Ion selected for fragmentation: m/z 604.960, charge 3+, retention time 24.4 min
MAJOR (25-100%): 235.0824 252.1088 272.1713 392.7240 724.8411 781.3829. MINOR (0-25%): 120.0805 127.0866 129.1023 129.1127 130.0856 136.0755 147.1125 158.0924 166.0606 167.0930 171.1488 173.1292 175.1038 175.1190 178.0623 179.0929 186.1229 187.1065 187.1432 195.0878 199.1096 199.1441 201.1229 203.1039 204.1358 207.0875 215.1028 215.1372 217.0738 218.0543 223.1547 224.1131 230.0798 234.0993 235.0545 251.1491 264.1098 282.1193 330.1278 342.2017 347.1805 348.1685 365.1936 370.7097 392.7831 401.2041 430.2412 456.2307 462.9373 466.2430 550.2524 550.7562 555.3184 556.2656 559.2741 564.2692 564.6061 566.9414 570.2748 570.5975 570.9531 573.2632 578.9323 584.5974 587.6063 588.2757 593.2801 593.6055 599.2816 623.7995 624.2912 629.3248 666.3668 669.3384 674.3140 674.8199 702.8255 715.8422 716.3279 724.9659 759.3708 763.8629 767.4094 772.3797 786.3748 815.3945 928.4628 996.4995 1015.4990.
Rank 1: NHITTEW(diox)DTPRPSAR (highly likely, 90%)
PTMs: dioxidation on W7
Chemical formula: C76H117N25O27
Monoisotopic mass: 1811.8551 Da
Peaks accounted for: imm(R) 129.1127 | y1-NH3 158.0924 | y1 175.1190 | int(IT-CO) 187.1432 | int(TP) 199.1096 | int(TT) 203.1039 | int(IT) 215.1372 | int(HI-CO) 223.1547 | a2 224.1131 | b2-H2O 234.0993 | b2-NH3 235.0824 | int(HI) 251.1491 | b2 252.1088 | y6^2 342.2017 | b3-H2O 347.1805 | b3-NH3 348.1685 | b3 365.1936 | y7^2 392.7240 | y4 430.2412 | b4 466.2430 | y9-NH3^2 550.7562 | y9^2 559.2741 | y14^3 566.9414 | precursor-NH3^3 599.2816 | y10^2 623.7995 | y6-NH3 666.3668 | y11^2 674.3140 | y11^2+i 674.8199 | y12-H2O^2 715.8422 | y12-NH3^2 716.3279 | y12^2 724.8411 | y7-NH3 767.4094 | y13-H2O^2 772.3797 | y13^2 781.3829

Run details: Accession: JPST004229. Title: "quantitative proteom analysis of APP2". The sample analysed here came from Arabidopsis thaliana. Proteolytic enzyme: trypsin. The peptide ions were fragmented by HCD; the mass spectrometer was Orbitrap Exploris 480.